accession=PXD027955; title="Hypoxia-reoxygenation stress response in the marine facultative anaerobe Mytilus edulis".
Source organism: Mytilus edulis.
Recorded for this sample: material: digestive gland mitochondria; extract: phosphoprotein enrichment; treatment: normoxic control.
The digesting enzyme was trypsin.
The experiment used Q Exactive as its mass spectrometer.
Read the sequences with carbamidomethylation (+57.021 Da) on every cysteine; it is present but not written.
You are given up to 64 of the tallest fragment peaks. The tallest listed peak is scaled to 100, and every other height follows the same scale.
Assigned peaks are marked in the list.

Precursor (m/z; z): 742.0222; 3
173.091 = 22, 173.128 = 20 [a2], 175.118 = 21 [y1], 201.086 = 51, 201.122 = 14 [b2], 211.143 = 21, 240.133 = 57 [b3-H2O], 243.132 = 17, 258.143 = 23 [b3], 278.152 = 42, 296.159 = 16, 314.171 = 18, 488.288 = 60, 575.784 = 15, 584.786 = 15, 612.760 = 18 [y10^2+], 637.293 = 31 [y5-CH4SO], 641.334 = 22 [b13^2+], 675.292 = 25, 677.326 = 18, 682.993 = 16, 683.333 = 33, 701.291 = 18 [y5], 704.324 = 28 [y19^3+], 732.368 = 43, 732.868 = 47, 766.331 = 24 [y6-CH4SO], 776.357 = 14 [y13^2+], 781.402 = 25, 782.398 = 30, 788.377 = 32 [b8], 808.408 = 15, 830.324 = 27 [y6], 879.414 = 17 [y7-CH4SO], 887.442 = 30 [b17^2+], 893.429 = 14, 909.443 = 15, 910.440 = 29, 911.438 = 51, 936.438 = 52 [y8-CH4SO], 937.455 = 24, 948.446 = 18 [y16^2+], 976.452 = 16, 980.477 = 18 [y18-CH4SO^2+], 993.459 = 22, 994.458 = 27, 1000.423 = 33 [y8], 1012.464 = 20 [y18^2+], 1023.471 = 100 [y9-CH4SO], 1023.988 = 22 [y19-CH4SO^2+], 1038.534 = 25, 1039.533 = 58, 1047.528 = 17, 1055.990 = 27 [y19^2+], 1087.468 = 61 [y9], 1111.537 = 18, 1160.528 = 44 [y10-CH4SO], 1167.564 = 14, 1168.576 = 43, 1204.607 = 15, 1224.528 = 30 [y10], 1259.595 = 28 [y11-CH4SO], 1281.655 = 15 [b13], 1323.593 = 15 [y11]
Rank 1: ISGASEKDIVHSGLEYSM(+15.99)ER
Posterior probability: 99%
Modified residues: oxidation on M18
Formula: C93H150N26O35S
Backbone bonds with an ion: 15 of 19
From protein: glutamate dehydrogenase [NAD(P)(+)] (MEDL_31120, A0A8S3SAR2)
Measured neutral mass: 2223.045 Da
Residues the ladder does not order: S5-K7, Y16-S17, M18-E19